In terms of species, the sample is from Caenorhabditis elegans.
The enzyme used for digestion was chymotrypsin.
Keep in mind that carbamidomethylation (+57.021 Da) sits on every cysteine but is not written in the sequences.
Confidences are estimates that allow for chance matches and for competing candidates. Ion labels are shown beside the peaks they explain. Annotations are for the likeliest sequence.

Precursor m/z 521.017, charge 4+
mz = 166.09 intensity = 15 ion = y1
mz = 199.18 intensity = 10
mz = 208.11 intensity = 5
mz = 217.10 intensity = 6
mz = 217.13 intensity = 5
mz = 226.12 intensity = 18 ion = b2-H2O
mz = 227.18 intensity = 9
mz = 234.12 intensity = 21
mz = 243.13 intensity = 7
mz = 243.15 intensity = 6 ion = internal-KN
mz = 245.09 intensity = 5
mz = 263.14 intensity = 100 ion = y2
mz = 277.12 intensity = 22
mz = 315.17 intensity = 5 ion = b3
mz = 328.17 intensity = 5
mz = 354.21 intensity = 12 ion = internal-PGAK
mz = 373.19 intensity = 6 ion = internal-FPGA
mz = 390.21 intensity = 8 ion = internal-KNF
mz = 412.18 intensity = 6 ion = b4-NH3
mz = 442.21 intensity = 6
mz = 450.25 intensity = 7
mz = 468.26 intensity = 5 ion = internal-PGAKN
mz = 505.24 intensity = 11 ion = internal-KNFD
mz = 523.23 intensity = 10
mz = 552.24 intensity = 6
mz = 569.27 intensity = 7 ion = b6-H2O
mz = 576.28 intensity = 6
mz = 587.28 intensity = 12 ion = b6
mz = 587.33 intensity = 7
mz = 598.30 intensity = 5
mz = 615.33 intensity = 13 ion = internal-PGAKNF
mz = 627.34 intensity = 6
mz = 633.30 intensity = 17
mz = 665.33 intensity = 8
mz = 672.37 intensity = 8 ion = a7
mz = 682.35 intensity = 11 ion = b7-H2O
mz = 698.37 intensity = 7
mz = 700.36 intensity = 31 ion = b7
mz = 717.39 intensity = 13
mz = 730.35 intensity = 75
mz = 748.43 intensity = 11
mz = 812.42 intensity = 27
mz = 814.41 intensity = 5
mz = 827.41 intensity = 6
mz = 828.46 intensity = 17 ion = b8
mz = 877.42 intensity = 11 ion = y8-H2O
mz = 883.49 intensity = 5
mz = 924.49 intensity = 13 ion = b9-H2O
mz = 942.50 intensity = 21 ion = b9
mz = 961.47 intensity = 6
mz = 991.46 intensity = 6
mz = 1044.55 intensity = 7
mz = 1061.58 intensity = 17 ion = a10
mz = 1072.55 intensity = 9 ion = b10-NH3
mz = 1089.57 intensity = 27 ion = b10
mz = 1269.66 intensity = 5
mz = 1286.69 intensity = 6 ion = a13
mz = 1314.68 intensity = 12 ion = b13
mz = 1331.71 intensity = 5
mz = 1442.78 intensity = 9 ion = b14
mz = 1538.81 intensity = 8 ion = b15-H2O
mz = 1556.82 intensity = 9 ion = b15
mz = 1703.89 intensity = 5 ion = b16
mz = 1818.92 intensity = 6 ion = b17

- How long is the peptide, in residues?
  Residue count: 19.

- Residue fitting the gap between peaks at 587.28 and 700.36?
  The gap amounts to 113.08; the matching residue is leucine or isoleucine (L/I) at residue mass 113.08.

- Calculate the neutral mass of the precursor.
  A neutral mass of 2080.039 Da follows from (m/z − 1.00728) × 4.

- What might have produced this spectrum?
  KDANGTIKNFPGAKNFDPF 99%

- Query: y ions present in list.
  y1 and y2.

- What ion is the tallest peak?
  Peak m/z 263.14 -> y2: the last 2 residues (PF), charge 1+.

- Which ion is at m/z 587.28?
  For m/z 587.28, the assignment is b6: the first 6 residues (KDANGT), charge 1+.